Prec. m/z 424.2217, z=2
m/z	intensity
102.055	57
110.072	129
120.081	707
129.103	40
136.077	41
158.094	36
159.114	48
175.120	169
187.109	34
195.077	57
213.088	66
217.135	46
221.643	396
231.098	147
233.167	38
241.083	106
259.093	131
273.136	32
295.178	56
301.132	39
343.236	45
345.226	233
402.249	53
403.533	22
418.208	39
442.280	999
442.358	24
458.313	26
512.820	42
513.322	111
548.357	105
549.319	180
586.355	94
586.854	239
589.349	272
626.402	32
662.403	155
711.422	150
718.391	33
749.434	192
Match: EEFPGLR
P(correct): 99%
Other candidates: none in contention
Modified residues: none | Formula: C38H58N10O12 | Calculated monoisotopic mass: 846.4236 Da | From protein: (Fe-S)-binding protein (C3Y92_01880, A0A4P6HGJ0) | Measured neutral mass: 846.429 Da | Residues the ladder does not order: G5-L6
Interpreted peaks: 175.120 y1, 345.226 y3, 442.280 y4, 221.643 y4++, 589.349 y5, 295.178 y5++, 718.391 y6, 259.093 b2, 158.094 y1-NH3, 241.083 b2-H2O, 102.055 a1, 231.098 a2, 120.081 F immonium

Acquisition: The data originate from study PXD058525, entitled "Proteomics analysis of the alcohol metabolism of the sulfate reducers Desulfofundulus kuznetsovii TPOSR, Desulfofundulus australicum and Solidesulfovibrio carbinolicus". Sample details: material: cells; genotype: wild type; treatment: electron donor: methanol; dose: 20 mM; medium: sulfate basal medium with cobalt and vitamin B12; time: mid-exponential phase. The proteins underwent trypsin digestion. MS instrument: Orbitrap Exploris 480 | fragmentation: HCD.